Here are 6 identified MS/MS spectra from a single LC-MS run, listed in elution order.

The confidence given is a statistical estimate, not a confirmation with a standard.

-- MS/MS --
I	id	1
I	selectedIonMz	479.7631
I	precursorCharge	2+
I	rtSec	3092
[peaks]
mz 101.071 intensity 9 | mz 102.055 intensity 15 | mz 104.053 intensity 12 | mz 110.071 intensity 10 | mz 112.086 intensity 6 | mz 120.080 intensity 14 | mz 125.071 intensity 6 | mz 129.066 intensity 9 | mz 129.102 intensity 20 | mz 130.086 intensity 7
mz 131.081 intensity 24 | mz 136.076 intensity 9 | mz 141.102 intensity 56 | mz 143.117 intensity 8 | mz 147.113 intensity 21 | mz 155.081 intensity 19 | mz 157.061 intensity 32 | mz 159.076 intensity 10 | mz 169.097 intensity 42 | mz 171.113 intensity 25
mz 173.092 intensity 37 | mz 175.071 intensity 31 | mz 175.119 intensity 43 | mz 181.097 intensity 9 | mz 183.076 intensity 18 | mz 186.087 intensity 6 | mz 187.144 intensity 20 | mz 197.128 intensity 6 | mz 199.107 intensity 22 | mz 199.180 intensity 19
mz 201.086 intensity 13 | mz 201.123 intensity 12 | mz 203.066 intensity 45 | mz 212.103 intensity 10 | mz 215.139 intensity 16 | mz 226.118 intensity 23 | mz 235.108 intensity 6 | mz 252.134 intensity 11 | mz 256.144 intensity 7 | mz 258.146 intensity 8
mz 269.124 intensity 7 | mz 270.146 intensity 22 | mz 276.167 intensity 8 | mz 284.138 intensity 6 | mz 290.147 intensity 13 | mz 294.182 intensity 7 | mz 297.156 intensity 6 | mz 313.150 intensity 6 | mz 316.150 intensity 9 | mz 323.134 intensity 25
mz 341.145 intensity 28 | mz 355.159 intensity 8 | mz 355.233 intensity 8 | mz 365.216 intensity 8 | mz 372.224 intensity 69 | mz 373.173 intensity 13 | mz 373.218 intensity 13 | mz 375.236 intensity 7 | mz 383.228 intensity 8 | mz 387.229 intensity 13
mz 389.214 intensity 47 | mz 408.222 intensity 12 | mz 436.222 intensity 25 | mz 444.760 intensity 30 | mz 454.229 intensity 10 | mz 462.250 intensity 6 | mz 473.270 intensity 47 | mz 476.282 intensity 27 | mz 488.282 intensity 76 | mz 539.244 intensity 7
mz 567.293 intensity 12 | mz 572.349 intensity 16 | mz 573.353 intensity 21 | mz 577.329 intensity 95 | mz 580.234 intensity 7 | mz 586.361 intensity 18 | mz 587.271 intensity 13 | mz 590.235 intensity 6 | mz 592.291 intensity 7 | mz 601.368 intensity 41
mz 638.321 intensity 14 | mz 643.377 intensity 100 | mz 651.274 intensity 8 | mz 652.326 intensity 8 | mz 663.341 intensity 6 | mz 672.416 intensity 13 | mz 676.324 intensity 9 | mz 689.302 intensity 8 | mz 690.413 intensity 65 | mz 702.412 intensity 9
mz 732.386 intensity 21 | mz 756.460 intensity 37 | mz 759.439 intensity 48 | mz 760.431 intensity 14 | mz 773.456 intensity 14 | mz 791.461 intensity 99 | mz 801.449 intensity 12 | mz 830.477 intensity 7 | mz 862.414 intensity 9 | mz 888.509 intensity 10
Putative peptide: SDLGITPQK (99%)
Mods: none; Error: -1.5 ppm; Intensity explained: 22%; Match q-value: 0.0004
Fragment matches: y1 at 147.113, y3 at 372.224, y4 at 473.270, y5 at 586.361, y6 at 643.377, y7 at 756.460, b2 at 203.066, b3 at 316.150, b4 at 373.173, y1-18 at 129.102, y1-17 at 130.086, y2-17 at 258.146, b4-18 at 355.159, a2 at 175.071, imm Q at 101.071
Apparently also in the isolation window: APTLTTVTR (2+, m/z 480.28): b2 at 169.097, y1 at 175.119, b3 at 270.146, y2 at 276.167, y3 at 375.236, b4 at 383.228, y4 at 476.282, y5 at 577.329, y6 at 690.413, y7 at 791.461, y8 at 888.509

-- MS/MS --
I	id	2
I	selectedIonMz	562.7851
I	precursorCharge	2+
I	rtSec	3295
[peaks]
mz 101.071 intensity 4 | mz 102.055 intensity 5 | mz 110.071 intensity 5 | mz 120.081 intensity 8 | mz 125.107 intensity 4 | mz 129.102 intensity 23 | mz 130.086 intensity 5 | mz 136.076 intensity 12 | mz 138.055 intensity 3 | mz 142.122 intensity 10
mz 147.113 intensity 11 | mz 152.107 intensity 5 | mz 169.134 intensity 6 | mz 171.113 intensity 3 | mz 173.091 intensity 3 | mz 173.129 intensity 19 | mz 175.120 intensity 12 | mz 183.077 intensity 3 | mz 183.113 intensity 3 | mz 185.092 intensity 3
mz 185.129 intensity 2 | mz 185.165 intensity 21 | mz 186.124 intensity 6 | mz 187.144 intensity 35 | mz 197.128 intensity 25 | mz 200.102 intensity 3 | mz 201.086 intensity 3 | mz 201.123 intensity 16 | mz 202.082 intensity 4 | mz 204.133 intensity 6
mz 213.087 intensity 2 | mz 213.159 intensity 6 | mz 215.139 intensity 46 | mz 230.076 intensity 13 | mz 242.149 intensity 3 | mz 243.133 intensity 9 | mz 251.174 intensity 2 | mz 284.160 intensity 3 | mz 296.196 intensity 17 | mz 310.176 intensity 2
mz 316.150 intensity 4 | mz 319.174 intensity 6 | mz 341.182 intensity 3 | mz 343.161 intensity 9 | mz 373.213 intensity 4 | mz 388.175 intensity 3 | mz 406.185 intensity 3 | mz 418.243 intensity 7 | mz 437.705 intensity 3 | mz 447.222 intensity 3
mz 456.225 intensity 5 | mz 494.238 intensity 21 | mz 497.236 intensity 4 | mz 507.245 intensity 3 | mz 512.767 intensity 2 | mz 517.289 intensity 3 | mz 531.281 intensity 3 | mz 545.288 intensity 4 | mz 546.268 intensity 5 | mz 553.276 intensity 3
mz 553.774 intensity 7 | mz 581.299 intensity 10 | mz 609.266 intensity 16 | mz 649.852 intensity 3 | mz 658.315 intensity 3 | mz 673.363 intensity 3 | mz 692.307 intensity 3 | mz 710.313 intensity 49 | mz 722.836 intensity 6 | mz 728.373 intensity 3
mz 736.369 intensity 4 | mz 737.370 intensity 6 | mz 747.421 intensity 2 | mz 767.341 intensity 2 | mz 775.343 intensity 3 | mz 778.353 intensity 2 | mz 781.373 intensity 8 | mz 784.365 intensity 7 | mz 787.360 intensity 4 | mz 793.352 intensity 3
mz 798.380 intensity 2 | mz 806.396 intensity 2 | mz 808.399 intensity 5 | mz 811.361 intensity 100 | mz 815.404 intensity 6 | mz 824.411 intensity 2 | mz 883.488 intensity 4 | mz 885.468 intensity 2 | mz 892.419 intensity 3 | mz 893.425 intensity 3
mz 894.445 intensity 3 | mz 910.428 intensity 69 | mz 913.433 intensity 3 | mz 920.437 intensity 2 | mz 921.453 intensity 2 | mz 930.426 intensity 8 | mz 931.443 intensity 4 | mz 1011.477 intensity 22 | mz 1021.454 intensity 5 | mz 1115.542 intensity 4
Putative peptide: LTVTTDSMTR (99%)
Mods: none; Error: +1.2 ppm; Intensity explained: 55%; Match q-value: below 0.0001
Fragment matches: y1 at 175.120, y4 at 494.238, y5 at 609.266, y6 at 710.313, y7 at 811.361, y7^2 at 406.185, y8 at 910.428, y9 at 1011.477, b2 at 215.139, y6-18 at 692.307, y7-18 at 793.352, y8-18 at 892.419, y9-18^2 at 497.236, b2-18 at 197.128, b3-18 at 296.196, a2 at 187.144, parent-18^2 at 553.774, int(TV-28) at 173.129, int(TV-18) at 183.113, int(TV) at 201.123, y8-18 isotope at 893.425
Apparently also in the isolation window: IEEAEGKDSFYVSGR (3+, m/z 562.94): b2 at 243.133, y3 at 319.174, y4 at 418.243, y5 at 581.299, y6 at 728.373, y7 at 815.404, y8 at 930.426, y10 at 1115.542

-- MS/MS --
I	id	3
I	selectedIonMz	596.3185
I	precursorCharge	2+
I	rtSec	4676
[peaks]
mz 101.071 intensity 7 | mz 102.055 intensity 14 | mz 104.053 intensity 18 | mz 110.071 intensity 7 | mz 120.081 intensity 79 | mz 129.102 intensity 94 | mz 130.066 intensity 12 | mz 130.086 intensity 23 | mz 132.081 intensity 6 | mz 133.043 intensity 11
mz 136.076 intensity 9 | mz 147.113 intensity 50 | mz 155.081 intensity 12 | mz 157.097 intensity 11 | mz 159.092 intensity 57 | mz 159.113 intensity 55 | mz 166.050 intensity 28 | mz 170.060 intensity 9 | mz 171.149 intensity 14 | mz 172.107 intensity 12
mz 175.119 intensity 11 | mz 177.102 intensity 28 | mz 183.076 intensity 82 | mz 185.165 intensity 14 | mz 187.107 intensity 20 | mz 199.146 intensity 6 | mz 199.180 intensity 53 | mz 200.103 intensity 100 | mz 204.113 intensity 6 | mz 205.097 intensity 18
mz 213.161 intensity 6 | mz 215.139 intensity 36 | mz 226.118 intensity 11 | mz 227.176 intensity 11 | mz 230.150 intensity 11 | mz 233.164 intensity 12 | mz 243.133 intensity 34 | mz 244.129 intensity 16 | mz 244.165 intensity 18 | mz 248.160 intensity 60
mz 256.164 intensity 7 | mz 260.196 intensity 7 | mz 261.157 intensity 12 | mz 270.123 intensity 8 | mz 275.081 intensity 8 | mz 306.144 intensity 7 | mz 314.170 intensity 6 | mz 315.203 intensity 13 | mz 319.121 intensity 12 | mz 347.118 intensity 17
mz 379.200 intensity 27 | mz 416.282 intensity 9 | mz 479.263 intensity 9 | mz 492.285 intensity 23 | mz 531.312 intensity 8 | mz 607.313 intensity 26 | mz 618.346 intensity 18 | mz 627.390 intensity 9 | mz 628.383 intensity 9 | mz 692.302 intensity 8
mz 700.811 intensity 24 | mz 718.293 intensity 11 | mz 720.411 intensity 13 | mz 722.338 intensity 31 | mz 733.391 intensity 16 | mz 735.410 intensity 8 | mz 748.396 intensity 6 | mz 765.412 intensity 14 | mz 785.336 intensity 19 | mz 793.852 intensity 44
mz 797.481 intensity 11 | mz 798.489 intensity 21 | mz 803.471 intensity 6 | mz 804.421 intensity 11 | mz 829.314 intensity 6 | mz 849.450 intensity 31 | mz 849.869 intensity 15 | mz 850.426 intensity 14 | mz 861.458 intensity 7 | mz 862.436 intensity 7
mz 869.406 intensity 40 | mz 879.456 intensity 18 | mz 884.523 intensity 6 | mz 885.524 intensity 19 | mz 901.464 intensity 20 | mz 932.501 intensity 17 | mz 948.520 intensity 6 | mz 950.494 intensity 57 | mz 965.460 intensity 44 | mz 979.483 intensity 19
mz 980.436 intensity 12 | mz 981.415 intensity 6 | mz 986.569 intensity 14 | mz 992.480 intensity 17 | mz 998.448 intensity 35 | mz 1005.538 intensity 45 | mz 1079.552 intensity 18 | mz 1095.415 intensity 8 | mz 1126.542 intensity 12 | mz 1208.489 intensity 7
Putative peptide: SVGVELQFAGGK (99%)
Mods: none; Error: -5.9 ppm; Intensity explained: 25%; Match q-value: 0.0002
Fragment matches: y1 at 147.113, y3 at 261.157, y5 at 479.263, y6 at 607.313, y7 at 720.411, y8 at 849.450, y9 at 948.520, y10 at 1005.538, b2 at 187.107, b3 at 244.129, y1-18 at 129.102, y1-17 at 130.086, b3-18 at 226.118, a2 at 159.113, imm Q at 101.071, imm E at 102.055, imm F at 120.081
Apparently also in the isolation window: AQWC[Carbamidomethyl]NKEFDDLMTK (3+, m/z 595.93): b2 at 200.103, y2 at 248.160, y3 at 379.200, y4 at 492.285, y6 at 722.338, y7 at 869.406, y8 at 998.448, y9 at 1126.542

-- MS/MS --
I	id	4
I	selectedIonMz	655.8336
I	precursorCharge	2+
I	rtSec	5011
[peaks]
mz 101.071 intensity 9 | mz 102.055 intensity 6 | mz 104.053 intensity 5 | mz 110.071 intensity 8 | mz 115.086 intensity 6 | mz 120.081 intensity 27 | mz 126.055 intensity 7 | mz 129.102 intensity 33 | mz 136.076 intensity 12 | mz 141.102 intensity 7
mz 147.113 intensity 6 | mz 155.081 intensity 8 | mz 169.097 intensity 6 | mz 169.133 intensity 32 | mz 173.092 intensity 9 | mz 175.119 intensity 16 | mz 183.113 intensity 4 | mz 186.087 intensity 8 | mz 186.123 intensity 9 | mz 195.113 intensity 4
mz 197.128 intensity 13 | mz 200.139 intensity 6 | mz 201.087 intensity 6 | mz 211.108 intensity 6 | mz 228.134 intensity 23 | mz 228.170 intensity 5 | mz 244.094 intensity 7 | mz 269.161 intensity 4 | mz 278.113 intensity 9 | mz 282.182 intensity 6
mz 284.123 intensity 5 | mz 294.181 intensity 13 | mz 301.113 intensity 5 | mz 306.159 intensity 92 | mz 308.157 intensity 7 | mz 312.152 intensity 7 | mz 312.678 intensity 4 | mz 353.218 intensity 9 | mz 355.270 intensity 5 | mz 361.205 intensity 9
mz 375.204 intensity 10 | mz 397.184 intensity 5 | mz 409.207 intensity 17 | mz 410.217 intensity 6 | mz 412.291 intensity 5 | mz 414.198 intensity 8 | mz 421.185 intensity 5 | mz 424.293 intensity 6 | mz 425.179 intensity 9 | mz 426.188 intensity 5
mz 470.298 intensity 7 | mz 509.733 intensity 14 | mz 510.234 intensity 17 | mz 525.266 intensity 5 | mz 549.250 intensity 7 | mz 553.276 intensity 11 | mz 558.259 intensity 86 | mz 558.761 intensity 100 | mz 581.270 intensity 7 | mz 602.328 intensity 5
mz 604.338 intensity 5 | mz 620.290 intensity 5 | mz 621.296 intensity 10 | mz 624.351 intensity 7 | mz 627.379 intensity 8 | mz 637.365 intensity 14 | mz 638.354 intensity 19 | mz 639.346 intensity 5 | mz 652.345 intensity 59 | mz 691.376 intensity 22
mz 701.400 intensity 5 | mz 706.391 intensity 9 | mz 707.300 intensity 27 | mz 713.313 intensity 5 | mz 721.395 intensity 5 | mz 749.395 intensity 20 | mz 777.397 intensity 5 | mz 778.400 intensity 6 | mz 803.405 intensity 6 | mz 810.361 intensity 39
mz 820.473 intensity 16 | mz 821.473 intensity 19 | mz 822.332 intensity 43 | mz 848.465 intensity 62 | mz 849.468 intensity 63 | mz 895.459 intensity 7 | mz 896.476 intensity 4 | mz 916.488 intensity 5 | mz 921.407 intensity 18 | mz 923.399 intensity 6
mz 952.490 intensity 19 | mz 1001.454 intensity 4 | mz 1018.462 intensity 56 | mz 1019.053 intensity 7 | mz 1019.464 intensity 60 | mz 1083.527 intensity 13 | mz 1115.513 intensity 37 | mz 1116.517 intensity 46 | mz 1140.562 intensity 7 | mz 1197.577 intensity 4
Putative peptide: LNMGGFPAYAAAK (90%)
Mods: none; Error: +2.9 ppm; Intensity explained: 12%; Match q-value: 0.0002
Fragment matches: y1 at 147.113, y7 at 691.376, y9 at 895.459, y10 at 952.490, y11 at 1083.527, y12 at 1197.577, b2 at 228.134, b6 at 620.290, y1-18 at 129.102, b2-17 at 211.108, a2 at 200.139, imm M at 104.053, imm F at 120.081, imm Y at 136.076
Apparently also in the isolation window: VKGGYFPVPPVDSAQDMR (3+, m/z 654.99): y1 at 175.119, b2 at 228.170, y2 at 306.159, y3 at 421.185, b6 at 652.345, b7 at 749.395, b8 at 848.465, y8 at 921.407, y9 at 1018.462, y10 at 1115.513

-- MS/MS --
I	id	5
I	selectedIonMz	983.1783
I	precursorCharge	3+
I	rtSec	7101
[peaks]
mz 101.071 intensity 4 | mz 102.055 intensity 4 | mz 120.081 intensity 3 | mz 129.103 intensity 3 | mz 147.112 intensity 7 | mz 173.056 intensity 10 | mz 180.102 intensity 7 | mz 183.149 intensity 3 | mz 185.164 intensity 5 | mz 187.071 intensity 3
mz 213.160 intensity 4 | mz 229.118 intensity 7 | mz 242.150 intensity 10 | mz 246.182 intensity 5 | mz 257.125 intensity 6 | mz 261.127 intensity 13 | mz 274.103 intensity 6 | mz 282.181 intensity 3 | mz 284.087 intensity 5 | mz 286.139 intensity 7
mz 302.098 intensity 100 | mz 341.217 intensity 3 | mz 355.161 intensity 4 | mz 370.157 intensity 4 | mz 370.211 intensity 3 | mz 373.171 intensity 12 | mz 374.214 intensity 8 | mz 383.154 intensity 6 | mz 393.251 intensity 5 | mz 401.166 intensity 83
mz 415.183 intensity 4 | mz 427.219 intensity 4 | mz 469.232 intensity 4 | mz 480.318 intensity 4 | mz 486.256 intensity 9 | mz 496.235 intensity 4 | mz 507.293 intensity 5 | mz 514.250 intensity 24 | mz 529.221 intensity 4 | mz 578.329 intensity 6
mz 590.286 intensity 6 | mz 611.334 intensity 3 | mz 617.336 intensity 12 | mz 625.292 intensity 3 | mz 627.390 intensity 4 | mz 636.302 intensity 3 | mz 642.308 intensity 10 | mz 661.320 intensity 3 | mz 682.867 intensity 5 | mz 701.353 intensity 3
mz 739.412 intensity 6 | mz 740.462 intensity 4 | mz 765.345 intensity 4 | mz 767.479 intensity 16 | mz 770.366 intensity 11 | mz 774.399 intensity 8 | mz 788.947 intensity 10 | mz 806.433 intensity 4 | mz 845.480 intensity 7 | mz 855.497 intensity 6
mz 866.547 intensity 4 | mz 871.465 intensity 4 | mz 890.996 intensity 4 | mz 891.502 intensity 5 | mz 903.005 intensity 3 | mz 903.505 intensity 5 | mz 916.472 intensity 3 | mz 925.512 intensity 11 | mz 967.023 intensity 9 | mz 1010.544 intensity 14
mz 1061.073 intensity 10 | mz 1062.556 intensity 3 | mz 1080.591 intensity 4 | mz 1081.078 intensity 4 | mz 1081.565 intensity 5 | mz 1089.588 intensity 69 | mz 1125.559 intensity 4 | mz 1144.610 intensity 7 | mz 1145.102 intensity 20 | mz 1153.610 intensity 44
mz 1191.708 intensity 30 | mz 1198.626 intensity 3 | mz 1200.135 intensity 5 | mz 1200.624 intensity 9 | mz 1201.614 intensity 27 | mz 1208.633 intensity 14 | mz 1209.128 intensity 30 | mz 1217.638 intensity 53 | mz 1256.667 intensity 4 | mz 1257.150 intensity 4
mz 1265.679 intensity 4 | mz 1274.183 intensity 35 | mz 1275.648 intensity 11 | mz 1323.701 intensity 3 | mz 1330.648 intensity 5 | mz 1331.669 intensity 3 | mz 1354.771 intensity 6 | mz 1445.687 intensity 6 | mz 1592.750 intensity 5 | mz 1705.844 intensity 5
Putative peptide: DGEVIQQGTSQDIVLRPADAYIANFVK (99%)
Mods: none; Error: +1.5 ppm; Intensity explained: 71%; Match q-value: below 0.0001
Fragment matches: y1 at 147.112, y2 at 246.182, y3 at 393.251, y4 at 507.293, y5 at 578.329, y8 at 925.512, y11 at 1208.633, y12^2 at 682.867, y13^2 at 739.412, y14^2 at 788.947, y15^2 at 845.480, y16^2 at 903.005, y17^2 at 967.023, y18^2 at 1010.544, y19^2 at 1061.073, y20^2 at 1089.588, y21^2 at 1153.610, y22^2 at 1217.638, y23^2 at 1274.183, y24^2 at 1323.701, b2 at 173.056, b3 at 302.098, b4 at 401.166, b5 at 514.250, b6 at 642.308, b7 at 770.366, y1-18 at 129.103, y20-17^2 at 1081.078, y21-18^2 at 1144.610, y21-17^2 at 1145.102, y22-17^2 at 1209.128, y23-17^2 at 1265.679, b3-18 at 284.087, b4-18 at 383.154, b5-18 at 496.235, a3 at 274.103, a4 at 373.171, a5 at 486.256, int(VI-28) at 185.164, int(GE) at 187.071, int(VI) at 213.160, int(EV) at 229.118, int(IQ) at 242.150, int(QQ) at 257.125, int(GEV) at 286.139, int(VIQ) at 341.217, int(PADA) at 355.161, int(IQQ) at 370.211, imm Q at 101.071, imm E at 102.055, imm F at 120.081, y16^2 isotope at 903.505
Apparently also in the isolation window: IM[Oxidation]LFDEPTSALDPEMIK (2+, m/z 983.48): b2 at 261.127, y5 at 617.336, b5 at 636.302, b6 at 765.345, y11 at 1201.614, y12 at 1330.648, y13 at 1445.687, y14 at 1592.750, y15 at 1705.844

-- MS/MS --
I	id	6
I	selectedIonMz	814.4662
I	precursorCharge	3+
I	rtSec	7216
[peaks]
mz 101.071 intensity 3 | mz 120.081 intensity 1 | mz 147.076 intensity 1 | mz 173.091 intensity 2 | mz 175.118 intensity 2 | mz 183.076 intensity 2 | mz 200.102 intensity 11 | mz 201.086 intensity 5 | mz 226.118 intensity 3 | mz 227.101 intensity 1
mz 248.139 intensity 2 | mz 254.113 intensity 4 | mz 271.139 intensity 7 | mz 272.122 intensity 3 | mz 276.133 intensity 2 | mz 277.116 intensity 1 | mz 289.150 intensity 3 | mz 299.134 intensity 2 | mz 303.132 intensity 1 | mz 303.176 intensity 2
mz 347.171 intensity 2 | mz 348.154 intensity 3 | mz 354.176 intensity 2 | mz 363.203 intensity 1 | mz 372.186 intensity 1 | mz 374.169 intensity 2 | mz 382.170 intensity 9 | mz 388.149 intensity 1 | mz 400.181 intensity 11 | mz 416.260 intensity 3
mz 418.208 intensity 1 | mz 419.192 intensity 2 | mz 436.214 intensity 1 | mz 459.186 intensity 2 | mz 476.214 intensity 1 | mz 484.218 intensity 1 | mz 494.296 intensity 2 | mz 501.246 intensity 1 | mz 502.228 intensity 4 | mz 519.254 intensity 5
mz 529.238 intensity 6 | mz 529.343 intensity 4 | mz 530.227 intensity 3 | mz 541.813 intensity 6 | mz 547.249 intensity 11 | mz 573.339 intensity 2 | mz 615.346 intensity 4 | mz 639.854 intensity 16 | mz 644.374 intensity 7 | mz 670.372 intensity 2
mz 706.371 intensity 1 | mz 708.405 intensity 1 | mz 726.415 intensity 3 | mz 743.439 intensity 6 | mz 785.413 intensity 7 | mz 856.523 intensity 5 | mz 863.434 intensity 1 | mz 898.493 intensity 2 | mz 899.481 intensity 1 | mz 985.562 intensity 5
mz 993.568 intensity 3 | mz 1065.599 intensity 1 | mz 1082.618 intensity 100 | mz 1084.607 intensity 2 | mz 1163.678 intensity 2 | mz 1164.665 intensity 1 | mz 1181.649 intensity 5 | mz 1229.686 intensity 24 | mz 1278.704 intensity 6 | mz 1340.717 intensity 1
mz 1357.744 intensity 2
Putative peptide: VVASLQGAPLGVAPPSVLPDISPTR (90%)
Mods: none; Error: +3.2 ppm; Intensity explained: 15%; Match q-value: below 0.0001
Fragment matches: y1 at 175.118, y5 at 573.339, y7 at 785.413, y8 at 898.493, y10 at 1084.607, y11 at 1181.649, y12 at 1278.704, y12^2 at 639.854, b8 at 726.415, b11 at 993.568, b13 at 1163.678, b8-18 at 708.405, imm Q at 101.071
Apparently also in the isolation window: EAAQFPELVDILQR (2+, m/z 814.93): b2 at 201.086, b3 at 272.122, y2 at 303.176, b4 at 400.181, y3 at 416.260, y4 at 529.343, b5 at 547.249, y5 at 644.374, y6 at 743.439, y7 at 856.523, y8 at 985.562, y9 at 1082.618, y10 at 1229.686, y11 at 1357.744

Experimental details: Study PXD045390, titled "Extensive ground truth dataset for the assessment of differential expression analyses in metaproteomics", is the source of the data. A ground-truth metaproteomics dataset built to benchmark statistical methods for differential protein abundance. Six microbes were grown in biological quadruplicate under one or two conditions (temperature, light, medium, or closely related strains) and their peptides were mixed at defined ratios into three background matrices (mouse feces, sterile corn root, gnotobiotic mouse feces), giving 13 mixes of different complexity in quadruplicate; pure cultures were also measured. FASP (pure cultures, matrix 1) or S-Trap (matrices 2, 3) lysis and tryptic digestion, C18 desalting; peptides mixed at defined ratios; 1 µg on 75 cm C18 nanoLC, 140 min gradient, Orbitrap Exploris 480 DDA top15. Digestion of the proteins employed trypsin. The measurements used Orbitrap Exploris 480 as the mass spectrometer and HCD for fragmentation.